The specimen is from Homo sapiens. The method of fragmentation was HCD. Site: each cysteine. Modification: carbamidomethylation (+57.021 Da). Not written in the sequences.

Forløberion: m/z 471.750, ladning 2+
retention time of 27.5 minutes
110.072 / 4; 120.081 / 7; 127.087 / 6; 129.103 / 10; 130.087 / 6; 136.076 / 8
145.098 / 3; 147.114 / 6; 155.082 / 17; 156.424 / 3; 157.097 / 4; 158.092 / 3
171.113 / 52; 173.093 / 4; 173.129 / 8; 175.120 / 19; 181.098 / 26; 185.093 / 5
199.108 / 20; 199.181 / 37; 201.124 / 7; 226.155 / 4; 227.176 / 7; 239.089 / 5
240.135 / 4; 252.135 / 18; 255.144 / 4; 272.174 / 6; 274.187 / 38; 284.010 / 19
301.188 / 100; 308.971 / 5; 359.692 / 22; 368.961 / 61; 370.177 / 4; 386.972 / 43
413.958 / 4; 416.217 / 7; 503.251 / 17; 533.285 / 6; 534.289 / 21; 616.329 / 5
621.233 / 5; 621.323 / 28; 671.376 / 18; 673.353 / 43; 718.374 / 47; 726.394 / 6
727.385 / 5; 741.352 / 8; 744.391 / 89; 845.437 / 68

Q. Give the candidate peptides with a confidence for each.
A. PTAGLSDGPK
Reliability: firm, 99%

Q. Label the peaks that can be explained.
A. 127.087 -> internal GP-CO, 129.103 -> y1-H2O, 130.087 -> y1-NH3, 145.098 -> internal TA-CO, 147.114 -> y1, 155.082 -> internal GP, 171.113 -> a2, 173.093 -> internal TA, 173.129 -> internal LS-CO, 181.098 -> b2-H2O, 199.108 -> b2, 201.124 -> internal LS, 226.155 -> y2-H2O, 252.135 -> b3-H2O, 301.188 -> y3, 416.217 -> y4, 503.251 -> y5, 616.329 -> y6, 673.353 -> y7, 744.391 -> y8, 845.437 -> y9

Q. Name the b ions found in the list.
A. b2.

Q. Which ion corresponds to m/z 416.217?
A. The annotation at m/z 416.217 is y4, which stands for the last 4 residues (DGPK), charge 1+.

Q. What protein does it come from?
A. Potassium voltage-gated channel subfamily A member 5 (KCNA5, P22460), residues 38 to 47.